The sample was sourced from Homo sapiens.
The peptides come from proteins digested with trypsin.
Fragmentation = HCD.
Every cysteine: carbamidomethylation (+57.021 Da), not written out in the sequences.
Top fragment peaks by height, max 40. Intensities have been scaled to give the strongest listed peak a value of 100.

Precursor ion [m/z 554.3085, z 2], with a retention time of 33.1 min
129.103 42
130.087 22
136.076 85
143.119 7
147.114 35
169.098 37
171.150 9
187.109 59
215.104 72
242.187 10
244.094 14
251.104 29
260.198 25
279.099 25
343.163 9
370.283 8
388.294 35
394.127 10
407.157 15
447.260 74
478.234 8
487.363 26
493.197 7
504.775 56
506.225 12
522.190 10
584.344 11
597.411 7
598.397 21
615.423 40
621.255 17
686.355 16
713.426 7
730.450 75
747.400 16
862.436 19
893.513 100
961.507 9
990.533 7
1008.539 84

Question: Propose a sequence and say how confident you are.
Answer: VDYDQVKIK (0.99)

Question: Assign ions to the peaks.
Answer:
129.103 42 y1-H2O+
130.087 22 y1-NH3+
136.076 85 imm(Y)
143.119 7 ?
147.114 35 y1+
169.098 37 ?
171.150 9 ?
187.109 59 a2+
215.104 72 b2+
242.187 10 y2-H2O+
244.094 14 internal-DQ
251.104 29 internal-DY-CO
260.198 25 y2+
279.099 25 internal-DY
343.163 9 internal-DQV
370.283 8 y3-H2O+
388.294 35 y3+
394.127 10 internal-DYD
407.157 15 internal-YDQ
447.260 74 y7++
478.234 8 ?
487.363 26 y4+
493.197 7 b4+
504.775 56 y8++
506.225 12 internal-YDQV
522.190 10 internal-DYDQ
584.344 11 ?
597.411 7 ?
598.397 21 y5-NH3+
615.423 40 y5+
621.255 17 b5+
686.355 16 ?
713.426 7 y6-NH3+
730.450 75 y6+
747.400 16 ?
862.436 19 ?
893.513 100 y7+
961.507 9 b8+
990.533 7 y8-H2O+
1008.539 84 y8+

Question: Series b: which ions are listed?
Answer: b2, b4, b5 and b8.